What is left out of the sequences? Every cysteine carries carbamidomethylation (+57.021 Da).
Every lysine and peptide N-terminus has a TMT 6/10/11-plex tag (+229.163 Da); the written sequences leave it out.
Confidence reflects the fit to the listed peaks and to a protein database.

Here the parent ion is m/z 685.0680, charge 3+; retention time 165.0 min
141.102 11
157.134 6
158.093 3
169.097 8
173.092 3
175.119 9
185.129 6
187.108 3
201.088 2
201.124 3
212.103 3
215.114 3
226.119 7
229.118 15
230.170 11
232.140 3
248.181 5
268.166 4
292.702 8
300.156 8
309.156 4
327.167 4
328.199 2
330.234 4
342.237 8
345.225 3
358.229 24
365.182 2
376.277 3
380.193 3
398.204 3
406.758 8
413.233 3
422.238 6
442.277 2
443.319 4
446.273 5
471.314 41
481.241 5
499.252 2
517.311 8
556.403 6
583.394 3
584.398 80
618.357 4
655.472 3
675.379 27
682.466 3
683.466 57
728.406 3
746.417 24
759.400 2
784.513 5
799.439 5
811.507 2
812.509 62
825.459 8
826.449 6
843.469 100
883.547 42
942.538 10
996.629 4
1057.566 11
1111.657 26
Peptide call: QLLVEAIDVPAGTATLGR (confident)
Formula: C88[13C]4H158N23[15N]O28 | Precursor mass error: +1.9 ppm | Intensity explained: 91% | Cleavages seen: 17 of 17 | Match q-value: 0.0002 | From protein: Integrin beta-4 (ITGB4, P16144) | Location: 959-976 | Species: Homo sapiens | Residues whose order the peaks leave open: none
Fragment matches:
141.102 11 internal PA-CO
157.134 6 internal AI-CO
158.093 3 y1-NH3
169.097 8 internal PA
173.092 3 internal TA
175.119 9 y1
185.129 6 internal AI
187.108 3 n/a
201.088 2 internal EA
201.124 3 internal VE-CO
212.103 3 n/a
215.114 3 y2-NH3
226.119 7 internal PAG
229.118 15 internal VE
230.170 11 whole tag
232.140 3 y2
248.181 5 n/a
268.166 4 internal VPA
292.702 8 n/a
300.156 8 internal VEA
309.156 4 n/a
327.167 4 internal PAGT
328.199 2 y3-NH3
330.234 4 a1
342.237 8 n/a
345.225 3 y3
358.229 24 b1
365.182 2 n/a
376.277 3 n/a
380.193 3 n/a
398.204 3 internal PAGTA
406.758 8 n/a
413.233 3 y9-H2O++
422.238 6 y9++
442.277 2 n/a
443.319 4 a2
446.273 5 y4
471.314 41 b2
481.241 5 n/a
499.252 2 internal PAGTAT
517.311 8 y5
556.403 6 a3
583.394 3 n/a
584.398 80 b3
618.357 4 y6
655.472 3 a4
675.379 27 y7
682.466 3 n/a
683.466 57 b4
728.406 3 y8-H2O
746.417 24 y8
759.400 2 n/a
784.513 5 a5
799.439 5 n/a
811.507 2 n/a
812.509 62 b5
825.459 8 y9-H2O
826.449 6 y9-NH3
843.469 100 y9
883.547 42 b6
942.538 10 y10
996.629 4 b7
1057.566 11 y11
1111.657 26 b8

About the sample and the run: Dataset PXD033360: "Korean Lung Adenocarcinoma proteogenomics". The sample originates from Homo sapiens. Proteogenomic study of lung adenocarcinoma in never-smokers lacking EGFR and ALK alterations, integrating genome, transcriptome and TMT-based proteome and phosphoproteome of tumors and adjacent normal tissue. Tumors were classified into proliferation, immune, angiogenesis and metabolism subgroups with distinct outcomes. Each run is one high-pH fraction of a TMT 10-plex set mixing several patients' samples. Peptides were produced with trypsin as the protease. Fragment spectra were generated by HCD and measured on Q Exactive.